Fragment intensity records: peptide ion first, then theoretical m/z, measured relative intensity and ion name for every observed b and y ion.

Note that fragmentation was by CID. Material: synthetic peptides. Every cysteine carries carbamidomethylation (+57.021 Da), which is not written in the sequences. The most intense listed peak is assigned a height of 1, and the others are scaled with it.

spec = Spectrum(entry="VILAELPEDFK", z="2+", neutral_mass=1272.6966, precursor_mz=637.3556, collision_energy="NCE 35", peaks=[
    (213.160, 0.25, "b2+"),
    (294.181, 0.17, "y2+"),
    (318.155, 0.01, "y5++"),
    (326.244, 0.20, "b3+"),
    (374.697, 0.01, "y6++"),
    (397.281, 0.17, "b4+"),
    (409.208, 0.11, "y3+"),
    (439.219, 0.01, "y7++"),
    (474.737, 0.01, "y8++"),
    (526.324, 0.42, "b5+"),
    (531.279, 0.55, "y9++"),
    (538.251, 0.02, "y4+"),
    (587.821, 0.04, "y10++"),
    (736.460, 0.01, "b7+"),
    (748.388, 0.45, "y6+"),
    (865.503, 0.02, "b8+"),
    (877.430, 0.56, "y7+"),
    (948.467, 0.57, "y8+"),
    (980.530, 0.10, "b9+"),
    (1061.551, 1.00, "y9+"),
    (1127.598, 0.04, "b10+"),
    (1174.635, 0.01, "y10+")
])

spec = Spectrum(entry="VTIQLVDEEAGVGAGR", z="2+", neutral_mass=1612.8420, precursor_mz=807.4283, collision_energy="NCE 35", peaks=[
    (232.140, 0.03, "y2+"),
    (303.178, 0.08, "y3+"),
    (314.207, 0.01, "b3+"),
    (358.688, 0.01, "y8++"),
    (360.199, 0.86, "y4+"),
    (423.209, 0.01, "y9++"),
    (442.266, 0.07, "b4+"),
    (459.267, 0.16, "y5+"),
    (516.289, 0.74, "y6+"),
    (530.257, 0.01, "y11++"),
    (555.350, 0.22, "b5+"),
    (586.799, 0.01, "y12++"),
    (587.326, 0.41, "y7+"),
    (650.828, 0.13, "y13++"),
    (654.419, 0.23, "b6+"),
    (707.370, 0.24, "y14++"),
    (716.369, 0.27, "y8+"),
    (757.894, 0.02, "y15++"),
    (769.445, 0.13, "b7+"),
    (845.411, 0.25, "y9+"),
    (898.488, 0.10, "b8+"),
    (960.438, 1.00, "y10+"),
    (1027.531, 0.16, "b9+"),
    (1059.506, 0.71, "y11+"),
    (1098.568, 0.29, "b10+"),
    (1155.589, 0.18, "b11+"),
    (1172.591, 0.32, "y12+"),
    (1254.658, 0.55, "b12+"),
    (1300.649, 0.08, "y13+"),
    (1311.679, 0.11, "b13+"),
    (1382.716, 0.14, "b14+"),
    (1413.733, 0.01, "y14+"),
    (1439.738, 0.03, "b15+"),
    (1514.781, 0.01, "y15+")
])

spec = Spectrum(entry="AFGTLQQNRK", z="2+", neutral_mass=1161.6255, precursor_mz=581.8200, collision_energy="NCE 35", peaks=[
    (219.113, 0.09, "b2+"),
    (276.134, 0.03, "b3+"),
    (303.214, 0.06, "y2+"),
    (337.191, 0.01, "y5++"),
    (377.182, 0.07, "b4+"),
    (393.733, 0.10, "y6++"),
    (417.257, 0.17, "y3+"),
    (444.257, 0.21, "y7++"),
    (472.767, 1.00, "y8++"),
    (490.266, 0.07, "b5+"),
    (508.767, 0.05, "b9++"),
    (545.315, 0.37, "y4+"),
    (546.301, 0.49, "y9++"),
    (618.325, 0.05, "b6+"),
    (673.374, 0.56, "y5+"),
    (746.383, 0.03, "b7+"),
    (786.458, 0.34, "y6+"),
    (860.426, 0.02, "b8+"),
    (887.506, 0.09, "y7+"),
    (944.527, 0.34, "y8+"),
    (1016.527, 0.12, "b9+")
])

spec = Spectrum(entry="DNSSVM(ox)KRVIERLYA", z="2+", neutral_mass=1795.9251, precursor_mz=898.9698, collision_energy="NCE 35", peaks=[
    (317.109, 0.01, "b3+"),
    (366.202, 0.01, "y3+"),
    (404.141, 0.01, "b4+"),
    (432.253, 0.01, "y7++"),
    (503.210, 0.01, "b5+"),
    (510.303, 0.01, "y8++"),
    (517.258, 0.01, "b9++"),
    (522.303, 0.11, "y4+"),
    (574.351, 0.02, "y9++"),
    (638.322, 0.01, "b11++"),
    (650.245, 0.02, "b6+"),
    (651.346, 0.02, "y5+"),
    (697.403, 0.02, "y11++"),
    (716.372, 0.05, "b12++"),
    (740.919, 0.04, "y12++"),
    (764.430, 0.02, "y6+"),
    (772.914, 0.02, "b13++"),
    (778.340, 0.02, "b7+"),
    (784.435, 0.03, "y13++"),
    (841.456, 1.00, "y14++"),
    (854.446, 0.23, "b14++"),
    (863.499, 0.13, "y7+"),
    (934.441, 0.01, "b8+"),
    (1019.600, 0.02, "y8+"),
    (1033.510, 0.01, "b9+"),
    (1146.594, 0.01, "b10+"),
    (1147.695, 0.01, "y9+"),
    (1275.636, 0.05, "b11+"),
    (1294.730, 0.01, "y10+"),
    (1393.798, 0.01, "y11+"),
    (1431.737, 0.01, "b12+"),
    (1544.821, 0.01, "b13+")
])

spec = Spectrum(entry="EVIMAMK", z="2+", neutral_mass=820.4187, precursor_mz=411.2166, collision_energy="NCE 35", peaks=[
    (147.113, 0.12, "y1+"),
    (229.118, 0.05, "b2+"),
    (278.153, 0.42, "y2+"),
    (297.161, 0.27, "y5++"),
    (342.202, 0.01, "b3+"),
    (346.695, 0.04, "y6++"),
    (349.190, 1.00, "y3+"),
    (473.243, 0.01, "b4+"),
    (480.231, 0.75, "y4+"),
    (544.280, 0.01, "b5+"),
    (593.315, 0.24, "y5+"),
    (675.320, 0.02, "b6+"),
    (692.383, 0.01, "y6+")
])

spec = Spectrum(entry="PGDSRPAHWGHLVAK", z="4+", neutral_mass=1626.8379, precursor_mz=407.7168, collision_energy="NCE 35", peaks=[
    (147.113, 0.03, "y1+"),
    (155.081, 0.01, "b2+"),
    (159.113, 0.02, "y3++"),
    (189.792, 0.01, "y5+++"),
    (208.799, 0.01, "y6+++"),
    (215.655, 0.01, "y4++"),
    (218.150, 0.03, "y2+"),
    (257.124, 0.04, "b5++"),
    (270.108, 0.20, "b3+"),
    (270.826, 0.03, "y7+++"),
    (273.468, 0.01, "b8+++"),
    (284.184, 0.03, "y5++"),
    (312.695, 0.01, "y6++"),
    (316.512, 0.01, "y8+++"),
    (317.218, 0.03, "y3+"),
    (335.495, 0.02, "b9+++"),
    (340.191, 0.01, "y9+++"),
    (341.169, 0.01, "b7++"),
    (354.502, 0.04, "b10+++"),
    (357.140, 0.01, "b4+"),
    (372.542, 0.01, "y10+++"),
    (400.188, 0.11, "b11+++"),
    (424.576, 0.01, "y11+++"),
    (430.302, 0.05, "y4+"),
    (437.883, 0.15, "b12+++"),
    (453.586, 1.00, "y12+++"),
    (470.906, 0.14, "b13+++"),
    (474.264, 0.01, "y8++"),
    (491.928, 0.09, "y13+++"),
    (494.585, 0.04, "b14+++"),
    (502.738, 0.02, "b9++"),
    (509.783, 0.02, "y9++"),
    (510.936, 0.42, "y14+++"),
    (531.249, 0.06, "b10++"),
    (558.309, 0.04, "y10++"),
    (567.361, 0.03, "y5+"),
    (599.779, 0.08, "b11++"),
    (610.294, 0.01, "b6+"),
    (624.383, 0.04, "y6+"),
    (636.360, 0.01, "y11++"),
    (656.321, 0.04, "b12++"),
    (681.331, 0.01, "b7+"),
    (705.855, 0.01, "b13++"),
    (741.373, 0.01, "b14++"),
    (810.462, 0.03, "y7+"),
    (818.390, 0.01, "b8+"),
    (947.521, 0.01, "y8+"),
    (1018.558, 0.01, "y9+"),
    (1061.491, 0.01, "b10+")
])

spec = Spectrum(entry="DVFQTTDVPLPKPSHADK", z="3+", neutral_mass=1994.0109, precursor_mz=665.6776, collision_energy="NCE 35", peaks=[
    (215.103, 0.04, "b2+"),
    (262.140, 0.01, "y2+"),
    (279.138, 0.01, "y5++"),
    (362.171, 0.07, "b3+"),
    (391.711, 0.01, "y7++"),
    (440.238, 0.01, "y8++"),
    (470.236, 0.01, "y4+"),
    (490.230, 0.05, "b4+"),
    (545.306, 0.10, "y10++"),
    (557.268, 0.01, "y5+"),
    (591.277, 0.08, "b5+"),
    (594.840, 1.00, "y11++"),
    (652.354, 0.12, "y12++"),
    (692.325, 0.02, "b6+"),
    (702.878, 0.15, "y13++"),
    (753.402, 0.50, "y14++"),
    (782.416, 0.01, "y7+"),
    (807.352, 0.02, "b7+"),
    (817.431, 0.30, "y15++"),
    (867.446, 0.01, "b16++"),
    (879.468, 0.01, "y8+"),
    (890.965, 0.43, "y16++"),
    (906.420, 0.02, "b8+"),
    (1003.473, 0.01, "b9+"),
    (1089.605, 0.01, "y10+"),
    (1116.557, 0.01, "b10+"),
    (1303.700, 0.01, "y12+"),
    (1505.796, 0.01, "y14+")
])

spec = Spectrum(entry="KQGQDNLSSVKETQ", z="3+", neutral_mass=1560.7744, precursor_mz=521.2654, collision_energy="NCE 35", peaks=[
    (147.076, 0.03, "y1+"),
    (248.124, 0.03, "y2+"),
    (253.134, 0.01, "y4++"),
    (257.161, 0.03, "b2+"),
    (279.138, 0.01, "b5++"),
    (302.669, 0.05, "y5++"),
    (314.182, 0.01, "b3+"),
    (336.159, 0.04, "b6++"),
    (346.185, 0.10, "y6++"),
    (377.167, 0.03, "y3+"),
    (389.701, 0.19, "y7++"),
    (392.701, 0.43, "b7++"),
    (436.217, 0.37, "b8++"),
    (442.241, 0.07, "b4+"),
    (446.243, 0.16, "y8++"),
    (479.733, 0.43, "b9++"),
    (505.262, 0.74, "y4+"),
    (529.267, 0.14, "b10++"),
    (557.268, 0.07, "b5+"),
    (560.778, 0.35, "y10++"),
    (593.315, 0.06, "b11++"),
    (604.330, 0.53, "y5+"),
    (653.318, 0.11, "y12++"),
    (657.836, 0.14, "b12++"),
    (671.311, 0.11, "b6+"),
    (691.362, 0.71, "y6+"),
    (708.360, 1.00, "b13++"),
    (717.347, 0.39, "y13++"),
    (778.394, 0.50, "y7+"),
    (784.395, 0.20, "b7+"),
    (871.427, 0.08, "b8+"),
    (891.478, 0.03, "y8+"),
    (958.459, 0.02, "b9+"),
    (1005.521, 0.01, "y9+"),
    (1057.527, 0.01, "b10+"),
    (1120.548, 0.01, "y10+")
])

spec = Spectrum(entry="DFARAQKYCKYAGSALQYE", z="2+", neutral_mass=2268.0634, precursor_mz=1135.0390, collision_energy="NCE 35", peaks=[
    (334.140, 0.01, "b3+"),
    (439.182, 0.02, "y3+"),
    (490.241, 0.06, "b4+"),
    (552.266, 0.01, "y4+"),
    (561.278, 0.04, "b5+"),
    (565.280, 0.01, "y10++"),
    (623.304, 0.01, "y5+"),
    (634.814, 0.01, "b10++"),
    (645.295, 0.01, "y11++"),
    (689.337, 0.12, "b6+"),
    (710.336, 0.01, "y6+"),
    (716.346, 0.01, "b11++"),
    (751.864, 0.03, "b12++"),
    (767.357, 0.03, "y7+"),
    (780.375, 0.03, "b13++"),
    (790.874, 0.01, "y13++"),
    (817.432, 0.18, "b7+"),
    (823.891, 0.06, "b14++"),
    (838.394, 0.07, "y8+"),
    (859.409, 0.15, "b15++"),
    (890.422, 0.01, "y15++"),
    (915.951, 0.35, "b16++"),
    (968.473, 0.03, "y16++"),
    (979.981, 0.84, "b17++"),
    (980.495, 0.84, "b8+"),
    (1001.457, 0.08, "y9+"),
    (1003.991, 0.19, "y17++"),
    (1061.512, 0.83, "b18++"),
    (1077.526, 1.00, "y18++"),
    (1140.526, 0.02, "b9+"),
    (1268.620, 0.26, "b10+"),
    (1289.583, 0.09, "y11+"),
    (1431.684, 0.18, "b11+"),
    (1452.646, 0.09, "y12+"),
    (1502.721, 0.18, "b12+"),
    (1559.742, 0.05, "b13+"),
    (1580.741, 0.04, "y13+"),
    (1646.774, 0.02, "b14+"),
    (1708.800, 0.01, "y14+"),
    (1717.812, 0.04, "b15+"),
    (1779.837, 0.02, "y15+"),
    (1830.896, 0.04, "b16+"),
    (1958.954, 0.01, "b17+")
])

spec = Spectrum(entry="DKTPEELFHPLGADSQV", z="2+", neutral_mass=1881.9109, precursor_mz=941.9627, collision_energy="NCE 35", peaks=[
    (333.177, 0.02, "y3+"),
    (345.177, 0.08, "b3+"),
    (442.230, 0.01, "b4+"),
    (448.204, 0.01, "y4+"),
    (462.233, 0.01, "y9++"),
    (519.241, 0.01, "y5+"),
    (549.267, 0.01, "b9++"),
    (571.272, 0.02, "b5+"),
    (576.262, 0.05, "y6+"),
    (592.309, 0.01, "y11++"),
    (654.335, 0.02, "b11++"),
    (689.346, 0.07, "y7+"),
    (700.315, 0.05, "b6+"),
    (718.364, 0.04, "b13++"),
    (721.352, 0.01, "y13++"),
    (769.878, 0.19, "y14++"),
    (775.878, 0.21, "b14++"),
    (786.399, 1.00, "y8+"),
    (813.399, 0.06, "b7+"),
    (819.394, 0.04, "b15++"),
    (820.402, 0.16, "y15++"),
    (883.423, 0.35, "b16++"),
    (884.449, 0.41, "y16++"),
    (923.458, 0.37, "y9+"),
    (960.467, 0.11, "b8+"),
    (1070.526, 0.20, "y10+"),
    (1097.526, 0.89, "b9+"),
    (1183.611, 0.15, "y11+"),
    (1194.579, 0.02, "b10+"),
    (1307.663, 0.19, "b11+"),
    (1312.653, 0.09, "y12+"),
    (1364.684, 0.04, "b12+"),
    (1435.722, 0.05, "b13+"),
    (1441.696, 0.02, "y13+"),
    (1538.749, 0.50, "y14+"),
    (1550.749, 0.10, "b14+"),
    (1637.781, 0.02, "b15+"),
    (1639.796, 0.09, "y15+"),
    (1765.839, 0.01, "b16+"),
    (1767.891, 0.01, "y16+")
])

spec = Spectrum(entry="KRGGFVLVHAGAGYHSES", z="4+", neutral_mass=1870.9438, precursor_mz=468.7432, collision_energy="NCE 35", peaks=[
    (200.127, 0.01, "b4++"),
    (215.799, 0.01, "b6+++"),
    (230.095, 0.01, "y4++"),
    (235.092, 0.01, "y2+"),
    (273.661, 0.03, "b5++"),
    (285.203, 0.01, "b2+"),
    (286.517, 0.02, "b8+++"),
    (322.124, 0.03, "y3+"),
    (323.195, 0.10, "b6++"),
    (332.203, 0.35, "b9+++"),
    (339.146, 0.01, "y10+++"),
    (340.138, 0.02, "y6++"),
    (342.225, 0.01, "b3+"),
    (355.882, 0.18, "b10+++"),
    (374.889, 0.18, "b11+++"),
    (375.656, 0.06, "y7++"),
    (379.737, 0.04, "b7++"),
    (398.568, 0.17, "b12+++"),
    (404.167, 0.02, "y8++"),
    (417.575, 0.03, "b13+++"),
    (429.271, 0.16, "b8++"),
    (439.686, 0.13, "y9++"),
    (442.886, 1.00, "y13+++"),
    (459.183, 0.04, "y4+"),
    (471.930, 0.01, "b14+++"),
    (491.909, 0.01, "y14+++"),
    (497.801, 0.49, "b9++"),
    (510.916, 0.01, "y15+++"),
    (517.616, 0.22, "b15+++"),
    (529.923, 0.07, "y16+++"),
    (533.319, 0.04, "b10++"),
    (546.627, 0.25, "b16+++"),
    (557.749, 0.18, "y11++"),
    (561.830, 0.06, "b11++"),
    (581.957, 0.19, "y17+++"),
    (589.641, 0.20, "b17+++"),
    (614.291, 0.42, "y12++"),
    (622.247, 0.03, "y5+"),
    (625.859, 0.06, "b13++"),
    (645.383, 0.04, "b6+"),
    (663.826, 0.09, "y13++"),
    (679.268, 0.09, "y6+"),
    (707.391, 0.19, "b14++"),
    (737.360, 0.01, "y14++"),
    (750.305, 0.06, "y7+"),
    (758.467, 0.01, "b7+"),
    (775.921, 0.01, "b15++"),
    (794.381, 0.01, "y16++"),
    (807.327, 0.14, "y8+"),
    (819.437, 0.01, "b16++"),
    (857.536, 0.01, "b8+"),
    (872.432, 0.01, "y17++"),
    (878.364, 0.07, "y9+"),
    (994.594, 0.01, "b9+"),
    (1015.423, 0.01, "y10+"),
    (1065.632, 0.01, "b10+"),
    (1114.491, 0.01, "y11+")
])